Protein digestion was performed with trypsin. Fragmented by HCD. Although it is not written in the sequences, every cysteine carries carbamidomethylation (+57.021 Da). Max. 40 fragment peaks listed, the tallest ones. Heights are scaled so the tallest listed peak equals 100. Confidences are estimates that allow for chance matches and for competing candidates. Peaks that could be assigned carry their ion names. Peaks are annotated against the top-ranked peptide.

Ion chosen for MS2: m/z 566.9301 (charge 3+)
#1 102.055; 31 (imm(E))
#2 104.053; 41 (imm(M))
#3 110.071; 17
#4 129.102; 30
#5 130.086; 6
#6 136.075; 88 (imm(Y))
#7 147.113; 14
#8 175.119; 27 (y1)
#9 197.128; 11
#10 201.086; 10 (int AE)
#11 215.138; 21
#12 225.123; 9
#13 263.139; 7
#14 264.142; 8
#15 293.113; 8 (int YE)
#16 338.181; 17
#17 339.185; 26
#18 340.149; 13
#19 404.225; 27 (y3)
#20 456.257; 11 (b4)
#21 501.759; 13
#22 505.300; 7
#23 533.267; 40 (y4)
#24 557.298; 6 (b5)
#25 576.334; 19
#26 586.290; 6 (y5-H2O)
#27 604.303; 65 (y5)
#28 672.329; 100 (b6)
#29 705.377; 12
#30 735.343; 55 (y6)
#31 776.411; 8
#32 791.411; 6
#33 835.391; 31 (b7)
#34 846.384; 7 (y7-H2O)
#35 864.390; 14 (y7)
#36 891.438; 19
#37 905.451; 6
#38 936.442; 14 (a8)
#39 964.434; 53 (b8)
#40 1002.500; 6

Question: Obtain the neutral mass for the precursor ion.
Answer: A neutral mass of 1697.768 Da follows from (m/z − 1.00728) × 3.

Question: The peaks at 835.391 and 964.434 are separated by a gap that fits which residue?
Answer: Observed 129.043, residue mass 129.043, matched to glutamate (E).

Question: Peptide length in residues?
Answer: Residues: 14.

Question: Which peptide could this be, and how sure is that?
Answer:
1) RVAETDYEMAETQR | 0.99
Probably mixed in: ELDAEASGTLK, 2+, precursor 567.29. Ions: y1 147.113, y5 505.300, y6 576.334, y7 705.377, y8 776.411, y9 891.438